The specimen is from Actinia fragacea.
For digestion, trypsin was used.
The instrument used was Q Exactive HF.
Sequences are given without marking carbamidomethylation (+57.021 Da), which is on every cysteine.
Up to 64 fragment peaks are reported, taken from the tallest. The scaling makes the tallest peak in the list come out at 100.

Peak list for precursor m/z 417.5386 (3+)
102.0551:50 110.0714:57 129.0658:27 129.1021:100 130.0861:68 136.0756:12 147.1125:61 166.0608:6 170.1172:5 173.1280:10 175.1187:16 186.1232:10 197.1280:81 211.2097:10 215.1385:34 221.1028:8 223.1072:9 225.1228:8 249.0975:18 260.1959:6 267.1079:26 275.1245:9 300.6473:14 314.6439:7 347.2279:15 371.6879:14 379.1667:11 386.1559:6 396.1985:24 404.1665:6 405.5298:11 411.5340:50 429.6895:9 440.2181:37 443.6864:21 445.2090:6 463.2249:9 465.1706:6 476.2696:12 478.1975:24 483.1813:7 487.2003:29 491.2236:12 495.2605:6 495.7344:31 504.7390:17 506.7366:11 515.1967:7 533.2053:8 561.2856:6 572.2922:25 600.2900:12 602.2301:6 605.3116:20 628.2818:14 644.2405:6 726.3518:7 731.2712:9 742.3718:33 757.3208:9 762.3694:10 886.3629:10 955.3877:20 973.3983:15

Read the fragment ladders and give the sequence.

Neutral mass 1249.594 Da (precursor m/z 417.5386, 3+).

From a start of water plus a proton (19.018), the y ions read from the C-terminal end:
y1 147.1125: +128.0947 = K
y2 260.1959: +113.0834 = L/I
y3 347.2279: +87.0320 = S
y4 476.2696: +129.0417 = E
y5 605.3116: +129.0420 = E
y6 742.3718: +137.0602 = H
The gap from the last y ion to the whole peptide (MH+) is 508.23, which corresponds to residues left unassigned

Together the steps give [508.23]HEESLK, with each open stretch written as its mass. L = Leu or Ile.

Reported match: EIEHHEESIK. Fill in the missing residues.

Gap 508.23 -> EIEH (508.228)
Peptide mass: 1249.594 Da (calculated).

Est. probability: 99%
Identified fragments:
mz,ion
147.1125,y1
260.1959,y2
347.2279,y3
476.2696,y4
605.3116,y5
742.3718,y6
371.6879,y6++
440.2181,y7++
504.7390,y8++
561.2856,y9++
129.1021,y1-H2O
130.0861,y1-NH3
495.7344,y8-H2O++
225.1228,b2-H2O
491.2236,b4-H2O
628.2818,b5-H2O
314.6439,b5-H2O++
757.3208,b6-H2O
379.1667,b6-H2O++
886.3629,b7-H2O
443.6864,b7-H2O++
973.3983,b8-H2O
487.2003,b8-H2O++
102.0551,a1
215.1385,a2
411.5340,precursor-H2O+++
249.0975,EH-H2O internal
267.1079,EH internal
275.1245,HH internal
386.1559,EHH-H2O internal
404.1665,EHH internal
483.1813,HEES internal
533.2053,EHHE internal
110.0714,imm H